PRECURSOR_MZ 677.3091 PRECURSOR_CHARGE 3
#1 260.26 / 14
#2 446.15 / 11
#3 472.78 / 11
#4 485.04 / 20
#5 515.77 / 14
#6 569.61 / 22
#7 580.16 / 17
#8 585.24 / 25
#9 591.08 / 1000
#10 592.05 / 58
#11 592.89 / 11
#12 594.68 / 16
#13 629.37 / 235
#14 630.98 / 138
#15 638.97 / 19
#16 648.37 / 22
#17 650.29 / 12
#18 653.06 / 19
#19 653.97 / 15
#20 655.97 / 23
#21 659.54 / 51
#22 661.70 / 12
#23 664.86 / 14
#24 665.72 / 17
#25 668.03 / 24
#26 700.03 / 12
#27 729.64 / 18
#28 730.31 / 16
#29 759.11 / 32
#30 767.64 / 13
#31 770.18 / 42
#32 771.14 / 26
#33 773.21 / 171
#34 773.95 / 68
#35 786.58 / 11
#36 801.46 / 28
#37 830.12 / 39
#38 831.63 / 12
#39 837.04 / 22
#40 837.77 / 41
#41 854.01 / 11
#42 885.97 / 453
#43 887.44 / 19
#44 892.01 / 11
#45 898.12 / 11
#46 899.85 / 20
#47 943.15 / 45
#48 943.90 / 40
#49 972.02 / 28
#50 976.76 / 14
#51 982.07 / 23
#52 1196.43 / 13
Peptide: SGDPQWVTESIAGM[+15.9949]AHDGR, confident, 98%
PTMs: oxidation on M14 | Molecular formula: C84H128N26O31S | Calculated monoisotopic mass: 2028.8960 Da | Precursor mass error: +4.7 ppm | Matched intensity: 73% | Backbone bonds with an ion: 8 of 18 | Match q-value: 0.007 | Protein match: Formate acetyltransferase (C8U37_10827, A0A2T5IKY9) | Measured neutral mass: 2028.905 Da | Stretches of unproven order: W6-V7, T8-I11, G13-R19
Fragment assignments:
591.08,y16(3+)
629.37,y17(3+)
630.98,y12(2+)
648.37,y18(3+)
759.11,y7
770.18,b7
771.14,b7 13C
773.21,y14(2+)
830.12,y8
837.77,y15(2+)
885.97,y16(2+)
972.02,y18(2+)

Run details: The sample originates from Trichococcus patagoniensis. Conditions of this sample: strain: DSM 18806T; material: cells; treatment: growth at 0 °C; extract: French press lysate, in-gel tryptic digest; fraction: gel slice b. Digestion protease: trypsin. Note that the data were acquired on LTQ Orbitrap with CID fragmentation. Low-resolution MS/MS; allow 0.5 m/z on fragment masses.